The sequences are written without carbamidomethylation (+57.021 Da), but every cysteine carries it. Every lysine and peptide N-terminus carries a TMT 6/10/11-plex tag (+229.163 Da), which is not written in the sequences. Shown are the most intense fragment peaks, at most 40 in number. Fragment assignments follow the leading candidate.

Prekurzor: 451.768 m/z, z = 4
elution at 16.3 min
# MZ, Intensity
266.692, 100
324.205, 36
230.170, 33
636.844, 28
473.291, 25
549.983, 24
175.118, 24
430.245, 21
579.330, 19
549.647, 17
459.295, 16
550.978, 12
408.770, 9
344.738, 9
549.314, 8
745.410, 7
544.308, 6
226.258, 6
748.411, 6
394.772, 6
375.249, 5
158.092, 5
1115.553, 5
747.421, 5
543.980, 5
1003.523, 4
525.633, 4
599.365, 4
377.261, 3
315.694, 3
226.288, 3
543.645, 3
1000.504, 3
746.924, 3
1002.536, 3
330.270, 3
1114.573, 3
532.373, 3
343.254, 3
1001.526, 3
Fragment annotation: {"158.092": "y1-NH3", "175.118": "y1", "230.170": "cleaved tag", "266.692": "y2²⁺", "315.694": "y3-NH3²⁺", "324.205": "y3²⁺", "344.738": "b2²⁺", "408.770": "b3²⁺", "430.245": "y5²⁺", "473.291": "b4²⁺", "532.373": "y2", "543.980": "b8³⁺", "579.330": "b6²⁺", "636.844": "b7²⁺"}
Top hit: TKQEPDDKR - 99%
Formula: C69[13C]12H137N18[15N]3O24 | Calculated mass: 1803.0459 Da | Cleavages seen: 6 of 8 | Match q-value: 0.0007 | Protein: Phosphoinositide 3-kinase regulatory subunit 4 (PIK3R4, Q99570) | Location: 836-844 | Residues whose order the peaks leave open: T1-K2, P5-D6

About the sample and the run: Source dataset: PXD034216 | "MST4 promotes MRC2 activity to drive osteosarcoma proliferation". The sample was prepared from Homo sapiens. Proteins were cut into peptides with trypsin. The spectra come from Orbitrap Fusion, and fragmentation was by HCD.